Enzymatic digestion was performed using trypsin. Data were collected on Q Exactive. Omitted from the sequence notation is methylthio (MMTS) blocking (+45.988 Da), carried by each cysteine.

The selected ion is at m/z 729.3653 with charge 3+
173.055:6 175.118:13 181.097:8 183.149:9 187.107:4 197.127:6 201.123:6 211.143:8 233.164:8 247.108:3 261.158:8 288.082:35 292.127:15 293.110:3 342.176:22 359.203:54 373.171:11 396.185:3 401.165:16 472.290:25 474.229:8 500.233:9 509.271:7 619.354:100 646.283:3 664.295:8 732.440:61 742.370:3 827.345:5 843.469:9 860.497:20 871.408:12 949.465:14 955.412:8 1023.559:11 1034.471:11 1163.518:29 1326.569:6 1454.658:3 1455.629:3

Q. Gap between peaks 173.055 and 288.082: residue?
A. Taking the difference yields 115.027, in agreement with aspartate (D), residue mass 115.027.

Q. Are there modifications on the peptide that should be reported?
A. Yes, report deamidation on N1.

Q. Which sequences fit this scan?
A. N[Deamidated]GDLVNKEYEYQIFIPSR
How sure: firm, 99%

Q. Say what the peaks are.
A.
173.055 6 b2
175.118 13 y1
181.097 8 n/a
183.149 9 internal-IP-CO
187.107 4 n/a
197.127 6 n/a
201.123 6 n/a
211.143 8 internal-IP
233.164 8 internal-IF-CO
247.108 3 n/a
261.158 8 internal-IF
288.082 35 b3
292.127 15 internal-YQ
293.110 3 internal-EY
342.176 22 y3-NH3
359.203 54 y3
373.171 11 a4
396.185 3 n/a
401.165 16 b4
472.290 25 y4
474.229 8 n/a
500.233 9 b5
509.271 7 n/a
619.354 100 y5
646.283 3 n/a
664.295 8 n/a
732.440 61 y6
742.370 3 b7
827.345 5 n/a
843.469 9 y7-NH3
860.497 20 y7
871.408 12 b8
949.465 14 n/a
955.412 8 n/a
1023.559 11 y8
1034.471 11 b9
1163.518 29 b10
1326.569 6 b11
1454.658 3 n/a
1455.629 3 n/a